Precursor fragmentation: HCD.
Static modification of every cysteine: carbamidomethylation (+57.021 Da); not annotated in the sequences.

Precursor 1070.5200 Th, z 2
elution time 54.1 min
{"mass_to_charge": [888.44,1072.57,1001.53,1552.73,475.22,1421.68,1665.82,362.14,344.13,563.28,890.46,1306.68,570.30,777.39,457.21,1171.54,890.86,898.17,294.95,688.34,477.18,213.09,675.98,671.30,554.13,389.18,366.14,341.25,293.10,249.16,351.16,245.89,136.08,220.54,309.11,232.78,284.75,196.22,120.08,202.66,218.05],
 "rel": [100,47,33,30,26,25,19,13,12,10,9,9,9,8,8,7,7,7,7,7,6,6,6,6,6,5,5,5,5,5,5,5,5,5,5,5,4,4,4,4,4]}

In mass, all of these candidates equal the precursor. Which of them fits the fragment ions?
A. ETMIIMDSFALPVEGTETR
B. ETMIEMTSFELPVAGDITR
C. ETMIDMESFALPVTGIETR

A, i.e. ETMIIMDSFALPVEGTETR.

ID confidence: 0.99
Peaks accounted for: 120.08: imm. F | 213.09: b2-H2O | 344.13: b3-H2O | 362.14: b3 | 457.21: b4-H2O | 475.22: b4 | 563.28: y5 | 570.30: b5-H2O | 888.44: y8 | 1001.53: y9 | 1072.57: y10 | 1306.68: y12 | 1421.68: y13 | 1552.73: y14 | 1665.82: y15